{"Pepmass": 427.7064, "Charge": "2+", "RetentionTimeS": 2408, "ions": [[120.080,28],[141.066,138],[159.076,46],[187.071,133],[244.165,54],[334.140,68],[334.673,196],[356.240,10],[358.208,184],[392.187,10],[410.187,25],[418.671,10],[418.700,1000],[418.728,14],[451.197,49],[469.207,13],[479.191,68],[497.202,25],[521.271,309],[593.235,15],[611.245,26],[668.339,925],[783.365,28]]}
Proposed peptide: ADFYNPK (confidence 0.99)
Molecular formula: C40H55N9O12
Monoisotopic mass: 853.3970 Da
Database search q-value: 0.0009
Order not shown by the fragments: P6-K7
Annotated peaks:
Imm-F 120.080
a2+ 159.076
b2+ 187.071
y2+ 244.165
b3+ 334.140
y5++ 334.673
y3+ 358.208
y6++ 392.187
p-H2O++ 418.700
a4+ 469.207
b4-H2O+ 479.191
b4+ 497.202
y4+ 521.271
b5-H2O+ 593.235
b5+ 611.245
y5+ 668.339
y6+ 783.365

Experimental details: The peptides result from digestion with trypsin. Acquisition details: instrument LTQ Orbitrap, fragmentation CID.